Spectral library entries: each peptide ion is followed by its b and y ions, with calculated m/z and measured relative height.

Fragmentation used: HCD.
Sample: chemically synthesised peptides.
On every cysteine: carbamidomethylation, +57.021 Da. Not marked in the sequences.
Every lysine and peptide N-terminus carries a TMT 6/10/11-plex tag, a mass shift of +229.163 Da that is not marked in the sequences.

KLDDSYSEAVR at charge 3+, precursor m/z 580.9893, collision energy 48
(175.119,100.0) y1,(274.187,8.0) y2,(294.218,14.0) b1^2,(345.224,35.0) y3,(350.760,5.0) b2^2
(408.273,39.0) b3^2,(465.787,82.0) b4^2,(474.267,7.0) y4,(509.303,33.0) b5^2,(561.299,11.0) y5
(587.428,4.0) b1,(590.834,13.0) b6^2,(634.350,10.0) b7^2,(698.872,3.0) b8^2,(724.362,5.0) y6
(811.394,28.0) y7,(815.539,1.0) b3,(926.421,12.0) y8,(930.566,5.0) b4,(1017.598,2.0) b5
(1041.448,3.0) y9,(1154.532,3.0) y10

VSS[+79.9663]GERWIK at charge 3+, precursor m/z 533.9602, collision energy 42
(329.239,33.0) b1,(376.276,100.0) y1,(416.271,33.0) b2,(489.360,57.0) y2,(509.306,15.0) y6^2
(675.439,35.0) y3

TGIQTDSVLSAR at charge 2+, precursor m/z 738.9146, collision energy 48
(175.119,100.0) y1,(246.156,18.0) y2,(331.218,31.0) b1,(333.188,13.0) y3,(388.239,56.0) b2
(446.272,12.0) y4,(501.323,47.0) b3,(545.341,7.0) y5,(629.382,25.0) b4,(632.373,39.0) y6
(730.430,6.0) b5,(845.457,29.0) b6,(932.489,8.0) b7

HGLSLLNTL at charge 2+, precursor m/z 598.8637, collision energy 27
(132.102,3.0) y1,(233.150,35.0) y2,(312.687,6.0) b4^2,(347.193,16.0) y3,(367.229,4.0) b1
(369.229,34.0) b5^2,(424.251,2.0) b2,(425.771,40.0) b6^2,(460.277,7.0) y4,(482.793,100.0) b7^2
(533.316,84.0) b8^2,(537.335,13.0) b3,(573.361,2.0) y5,(624.367,18.0) b4,(737.451,54.0) b5
(850.535,77.0) b6,(964.578,33.0) b7